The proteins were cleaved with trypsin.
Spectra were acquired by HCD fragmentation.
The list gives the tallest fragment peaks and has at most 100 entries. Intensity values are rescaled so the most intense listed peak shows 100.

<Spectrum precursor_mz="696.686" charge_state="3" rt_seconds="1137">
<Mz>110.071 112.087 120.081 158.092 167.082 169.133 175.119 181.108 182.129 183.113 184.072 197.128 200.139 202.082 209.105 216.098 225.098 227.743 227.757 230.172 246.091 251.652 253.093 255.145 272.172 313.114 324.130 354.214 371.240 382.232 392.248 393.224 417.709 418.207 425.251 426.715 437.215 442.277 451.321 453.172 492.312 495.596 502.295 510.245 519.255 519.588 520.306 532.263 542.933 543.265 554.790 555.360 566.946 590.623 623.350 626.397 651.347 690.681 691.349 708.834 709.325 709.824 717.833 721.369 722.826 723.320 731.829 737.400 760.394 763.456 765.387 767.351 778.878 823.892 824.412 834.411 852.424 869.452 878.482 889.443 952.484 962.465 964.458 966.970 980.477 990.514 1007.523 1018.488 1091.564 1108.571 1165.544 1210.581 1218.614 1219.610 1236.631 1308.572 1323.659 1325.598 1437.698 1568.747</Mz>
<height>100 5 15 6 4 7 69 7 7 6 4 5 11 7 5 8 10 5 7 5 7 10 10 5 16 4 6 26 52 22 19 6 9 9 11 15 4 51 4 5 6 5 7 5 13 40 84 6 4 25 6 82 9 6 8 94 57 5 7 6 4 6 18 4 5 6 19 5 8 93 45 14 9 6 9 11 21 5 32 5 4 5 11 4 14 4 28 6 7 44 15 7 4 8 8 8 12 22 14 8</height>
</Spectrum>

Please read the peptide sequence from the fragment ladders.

For the precursor at m/z 696.686 in charge state 3+, the neutral mass is 2087.036 Da.

y series, C-terminal residue first, counted from water plus a proton (19.018):
y1 175.119: +156.101 = R
y3 371.240: +196.121 = possibly P + V
y4 442.277: +71.037 = A
y5 555.360: +113.083 = L/I
y6 626.397: +71.037 = A
y7 763.456: +137.059 = H
y8 878.482: +115.026 = D
y9 1007.523: +129.041 = E
y10 1108.571: +101.048 = T
y11 1236.631: +128.060 = Q
y12 1323.659: +87.028 = S
y13 1437.698: +114.039 = N
y14 1568.747: +131.049 = M
What remains between the final y ion and the whole peptide (MH+)? 519.30 = possibly N + T, or Q + S, after taking off the terminal +304.21

The b-ion series, read from the N-terminus, with a start of 1.007 (one proton):
b1 392.248: +391.241 = S with the terminal +304.21
b2 520.306: +128.058 = Q
b3 651.347: +131.041 = M
b4 765.387: +114.040 = N
b5 852.424: +87.037 = S
b6 980.477: +128.053 = Q
b(n) 1325.598: +345.121 = residues not identified by this step

These singly charged ions give only part of the sequence: (+304.21)-SQMNSQTEDHALA{196.121}R. Each L may be isoleucine.

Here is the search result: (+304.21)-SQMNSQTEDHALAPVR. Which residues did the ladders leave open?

Gap 196.121 -> PV (196.121)
Whole peptide: calculated 2087.039 Da, measured 2087.036.

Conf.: 99%
Annotation: imm H at 110.071; imm R-NH3 at 112.087; y1-NH3 at 158.092; int PV-CO at 169.133; y1 at 175.119; int HA-CO at 181.108; int NS-H2O at 184.072; int PV at 197.128; int NS at 202.082; int HA at 209.105; int SQ at 216.098; int DH-CO at 225.098; int MN at 246.091; int DH at 253.093; int DHA at 324.130; y3-NH3 at 354.214; y3 at 371.240; y7²⁺ at 382.232; b1 at 392.248; int HALA at 393.224; y4-NH3 at 425.251; int DHAL at 437.215; y4 at 442.277; int EDHA at 453.172; a2 at 492.312; b2-H2O at 502.295; b2 at 520.306; y10²⁺ at 554.790; y5 at 555.360; a3 at 623.350; y6 at 626.397; b3 at 651.347; precursor-H2O³⁺ at 690.681; b10-H2O²⁺ at 722.826; b10-NH3²⁺ at 723.320; b10²⁺ at 731.829; y7 at 763.456; b4 at 765.387; b11²⁺ at 767.351; b12²⁺ at 823.892; b5-H2O at 834.411; b5 at 852.424; y8 at 878.482; a6 at 952.484; b6-H2O at 962.465; b6 at 980.477; y9 at 1007.523; y10 at 1108.571; y11-H2O at 1218.614; y11-NH3 at 1219.610; y11 at 1236.631; b9-NH3 at 1308.572; y12 at 1323.659; b9 at 1325.598; y13 at 1437.698; y14 at 1568.747